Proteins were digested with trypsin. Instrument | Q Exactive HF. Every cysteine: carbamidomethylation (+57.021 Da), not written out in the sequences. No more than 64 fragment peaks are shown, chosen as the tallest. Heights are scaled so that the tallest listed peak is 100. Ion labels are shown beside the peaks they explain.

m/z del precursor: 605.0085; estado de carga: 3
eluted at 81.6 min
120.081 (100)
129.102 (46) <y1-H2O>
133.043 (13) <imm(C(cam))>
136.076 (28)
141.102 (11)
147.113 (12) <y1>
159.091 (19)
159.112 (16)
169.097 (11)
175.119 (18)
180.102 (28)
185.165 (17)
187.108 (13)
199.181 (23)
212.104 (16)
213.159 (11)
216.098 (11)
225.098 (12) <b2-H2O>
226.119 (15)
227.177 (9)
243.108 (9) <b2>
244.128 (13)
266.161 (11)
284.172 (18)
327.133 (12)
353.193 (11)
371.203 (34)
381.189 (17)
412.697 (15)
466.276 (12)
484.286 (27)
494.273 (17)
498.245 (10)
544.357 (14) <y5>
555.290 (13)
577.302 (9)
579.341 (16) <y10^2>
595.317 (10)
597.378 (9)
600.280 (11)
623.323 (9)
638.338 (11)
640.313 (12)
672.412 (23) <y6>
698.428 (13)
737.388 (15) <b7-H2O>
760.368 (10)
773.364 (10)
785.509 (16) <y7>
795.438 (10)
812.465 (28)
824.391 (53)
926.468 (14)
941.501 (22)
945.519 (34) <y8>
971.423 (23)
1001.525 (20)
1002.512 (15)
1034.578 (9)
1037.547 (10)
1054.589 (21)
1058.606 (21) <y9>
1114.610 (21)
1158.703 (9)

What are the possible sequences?
QNLNSVVICLQALGRK 99%